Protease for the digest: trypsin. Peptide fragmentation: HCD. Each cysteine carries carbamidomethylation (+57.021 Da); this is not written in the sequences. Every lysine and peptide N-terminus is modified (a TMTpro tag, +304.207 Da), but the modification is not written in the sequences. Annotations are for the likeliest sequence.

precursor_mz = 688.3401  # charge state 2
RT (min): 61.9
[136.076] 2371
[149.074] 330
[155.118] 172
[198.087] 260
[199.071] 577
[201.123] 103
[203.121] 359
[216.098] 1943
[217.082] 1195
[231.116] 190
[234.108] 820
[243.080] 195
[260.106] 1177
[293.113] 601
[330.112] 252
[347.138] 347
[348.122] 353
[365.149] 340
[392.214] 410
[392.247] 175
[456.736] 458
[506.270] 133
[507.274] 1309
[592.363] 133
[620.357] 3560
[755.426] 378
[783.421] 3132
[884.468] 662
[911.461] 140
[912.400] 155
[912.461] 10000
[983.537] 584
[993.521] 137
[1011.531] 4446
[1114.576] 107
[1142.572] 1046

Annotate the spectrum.
imm Y at 136.076; int VM-CO at 203.121; y2-H2O at 216.098; y2-NH3 at 217.082; int VM at 231.116; y2 at 234.108; int MQ at 260.106; int YE at 293.113; y3-H2O at 347.138; y3-NH3 at 348.122; y3 at 365.149; b1 at 392.247; b2 at 507.274; a3 at 592.363; b3 at 620.357; a4 at 755.426; b4 at 783.421; a5 at 884.468; b5 at 912.461; a6 at 983.537; b6-H2O at 993.521; b6 at 1011.531; a7 at 1114.576; b7 at 1142.572

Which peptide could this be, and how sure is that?
#1 SDLYEVMQS, 99%

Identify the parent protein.
Trifunctional purine biosynthetic protein adenosine-3 (Gart, Q64737), residues 307 to 315.

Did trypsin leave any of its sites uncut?
There are none.

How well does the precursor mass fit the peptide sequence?
Calculated m/z: 688.3404; error: -0.4 ppm.

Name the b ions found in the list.
b1, b2, b3, b4, b5, b6 and b7.